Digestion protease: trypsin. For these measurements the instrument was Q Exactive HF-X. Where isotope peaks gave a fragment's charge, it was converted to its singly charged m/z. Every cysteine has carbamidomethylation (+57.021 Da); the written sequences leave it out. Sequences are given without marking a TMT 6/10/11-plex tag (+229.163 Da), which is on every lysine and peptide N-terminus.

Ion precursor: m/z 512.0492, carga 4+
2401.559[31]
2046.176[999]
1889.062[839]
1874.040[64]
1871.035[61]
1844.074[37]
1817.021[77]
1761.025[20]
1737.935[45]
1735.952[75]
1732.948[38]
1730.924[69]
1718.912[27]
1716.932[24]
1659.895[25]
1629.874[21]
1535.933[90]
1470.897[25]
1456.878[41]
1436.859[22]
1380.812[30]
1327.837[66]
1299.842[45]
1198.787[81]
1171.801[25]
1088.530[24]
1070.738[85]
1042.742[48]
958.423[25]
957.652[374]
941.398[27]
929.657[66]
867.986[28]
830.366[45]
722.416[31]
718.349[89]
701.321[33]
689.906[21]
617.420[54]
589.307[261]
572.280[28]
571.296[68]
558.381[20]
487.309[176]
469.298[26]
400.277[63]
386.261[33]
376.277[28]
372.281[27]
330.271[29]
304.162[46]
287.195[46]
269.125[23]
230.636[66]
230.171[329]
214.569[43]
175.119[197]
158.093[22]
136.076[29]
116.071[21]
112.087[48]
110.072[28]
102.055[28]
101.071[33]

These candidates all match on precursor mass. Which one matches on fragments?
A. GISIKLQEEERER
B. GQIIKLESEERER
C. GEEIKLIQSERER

Candidate A: GISIKLQEEERER. Ion types: b and y; matched: 14 for A, 9 for B and 7 for C.

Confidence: confident, 99%
Matched peaks:
957.652 b5
230.171 whole tag
589.307 y4
175.119 y1
487.309 b3
718.349 y5
1070.738 b6
1198.787 b7
571.296 y4-H2O
230.636 y3^2
1327.837 b8
929.657 a5
400.277 b2
112.087 imm R-NH3
1042.742 a6
287.195 b1
304.162 y2
830.366 y6-NH3
1299.842 a8
1456.878 b9
101.071 imm Q
701.321 y5-NH3
102.055 imm E
572.280 y4-NH3
372.281 a2
469.298 b3-H2O
958.423 y7-NH3
1088.530 y8
158.093 y1-NH3
558.381 int. SIK